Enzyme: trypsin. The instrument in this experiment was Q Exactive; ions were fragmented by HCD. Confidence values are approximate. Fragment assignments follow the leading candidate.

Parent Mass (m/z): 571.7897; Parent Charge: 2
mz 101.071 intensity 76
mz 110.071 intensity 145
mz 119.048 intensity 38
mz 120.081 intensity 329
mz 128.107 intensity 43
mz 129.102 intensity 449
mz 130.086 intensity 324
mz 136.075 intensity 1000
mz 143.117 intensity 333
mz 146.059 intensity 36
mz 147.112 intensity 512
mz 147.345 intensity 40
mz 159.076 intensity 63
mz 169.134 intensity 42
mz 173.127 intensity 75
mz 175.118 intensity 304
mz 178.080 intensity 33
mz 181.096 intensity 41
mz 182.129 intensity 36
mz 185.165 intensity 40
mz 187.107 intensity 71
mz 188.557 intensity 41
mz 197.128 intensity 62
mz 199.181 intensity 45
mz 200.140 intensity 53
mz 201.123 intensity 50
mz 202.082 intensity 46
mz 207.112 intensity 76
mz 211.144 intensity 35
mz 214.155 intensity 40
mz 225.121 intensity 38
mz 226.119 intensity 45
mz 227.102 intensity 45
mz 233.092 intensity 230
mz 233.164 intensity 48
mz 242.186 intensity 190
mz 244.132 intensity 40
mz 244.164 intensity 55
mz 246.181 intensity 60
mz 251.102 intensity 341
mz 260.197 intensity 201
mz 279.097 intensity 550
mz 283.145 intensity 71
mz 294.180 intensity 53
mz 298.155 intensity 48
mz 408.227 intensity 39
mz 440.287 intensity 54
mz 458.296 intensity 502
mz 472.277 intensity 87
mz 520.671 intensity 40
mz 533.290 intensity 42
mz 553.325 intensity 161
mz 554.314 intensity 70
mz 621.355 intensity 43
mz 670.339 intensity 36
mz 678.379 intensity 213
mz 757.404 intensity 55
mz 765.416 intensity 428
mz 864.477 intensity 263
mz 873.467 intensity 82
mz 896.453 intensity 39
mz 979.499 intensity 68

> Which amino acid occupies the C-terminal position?
Lysine, written K.

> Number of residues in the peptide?
It contains 10 residues.

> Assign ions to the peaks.
ion	m/z
y1-H2O	129.10
y1-NH3	130.09
imm. Y	136.08
y1	147.11
int(VS)	187.11
y2-H2O	242.19
a2	251.10
y2	260.20
b2	279.10
y4-H2O	440.29
y4	458.30
y5	621.36
y6	678.38
y7	765.42
y8	864.48
y9	979.50

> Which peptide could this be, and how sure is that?
  YDVSGYPTLK (99%)

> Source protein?
Protein disulfide-isomerase 1 (pdi1, Q86IA3, Dictyostelium discoideum), residues 94 to 103.

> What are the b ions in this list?
b2.